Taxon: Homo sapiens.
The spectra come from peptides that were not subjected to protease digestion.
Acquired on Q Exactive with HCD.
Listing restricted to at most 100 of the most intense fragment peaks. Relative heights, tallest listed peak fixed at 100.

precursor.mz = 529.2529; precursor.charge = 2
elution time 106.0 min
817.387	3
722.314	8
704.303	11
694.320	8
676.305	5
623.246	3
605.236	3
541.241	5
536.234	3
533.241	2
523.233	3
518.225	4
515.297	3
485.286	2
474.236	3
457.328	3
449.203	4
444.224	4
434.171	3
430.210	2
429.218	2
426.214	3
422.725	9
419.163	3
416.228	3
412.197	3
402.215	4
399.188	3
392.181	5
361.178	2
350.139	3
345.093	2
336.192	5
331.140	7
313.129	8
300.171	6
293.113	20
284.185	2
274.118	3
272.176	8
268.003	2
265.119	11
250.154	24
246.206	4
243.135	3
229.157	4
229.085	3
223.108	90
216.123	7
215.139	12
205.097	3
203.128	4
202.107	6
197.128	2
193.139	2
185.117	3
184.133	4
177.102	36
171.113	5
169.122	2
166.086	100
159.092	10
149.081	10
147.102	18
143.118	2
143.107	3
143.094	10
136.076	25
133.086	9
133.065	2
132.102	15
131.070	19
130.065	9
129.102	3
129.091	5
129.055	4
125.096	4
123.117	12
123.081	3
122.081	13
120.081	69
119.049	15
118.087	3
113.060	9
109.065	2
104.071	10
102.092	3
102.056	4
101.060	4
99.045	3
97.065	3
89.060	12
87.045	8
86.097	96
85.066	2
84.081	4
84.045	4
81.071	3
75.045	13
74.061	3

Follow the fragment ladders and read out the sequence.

The 2+ precursor ion, m/z 529.2529, has neutral mass 1056.491 Da.

Start at 19.018 (water plus a proton) and follow the y series from the C-terminus:
y1 166.086: +147.068 = F
y2 223.108: +57.022 = G
y3 336.192: +113.084 = L/I
Mass difference, last y ion to MH+: 721.31 = a gap that this step does not resolve

b-ion series, N-terminus onward, starting at 1.007 (a proton):
b2 293.113: +292.106 = possibly E + Y (order not shown)
b3 392.181: +99.068 = V
b4 449.203: +57.022 = G
b5 536.234: +87.031 = S
b6 722.314: +186.080 = W
From the last b ion to the whole peptide (MH+, less water): 317.17 = a gap that this step does not resolve

That gives <gap 292.106>VGSWLGF; these steps do not settle the rest. L is written for L/I.

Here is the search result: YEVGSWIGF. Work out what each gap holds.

292.106: YE, 292.106 by calculation
The whole peptide comes to 1056.492 Da, against 1056.491 measured.

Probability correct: 0.99
Identified fragments:
84.05  immonium E-H2O
86.10  immonium L/I
102.06  immonium E
120.08  immonium F
136.08  immonium Y
143.12  internal-IG-CO
159.09  immonium W
166.09  y1
171.11  internal-IG
205.10  y2-H2O
223.11  y2
265.12  a2
272.18  internal-WI-CO
274.12  internal-SW
293.11  b2
300.17  internal-WI
313.13  internal-GSW-H2O
331.14  internal-GSW
336.19  y3
392.18  b3
430.21  internal-VGSW
444.22  internal-GSWI
449.20  b4
518.23  b5-H2O
536.23  b5
694.32  a6
704.30  b6-H2O
722.31  b6
817.39  b7-H2O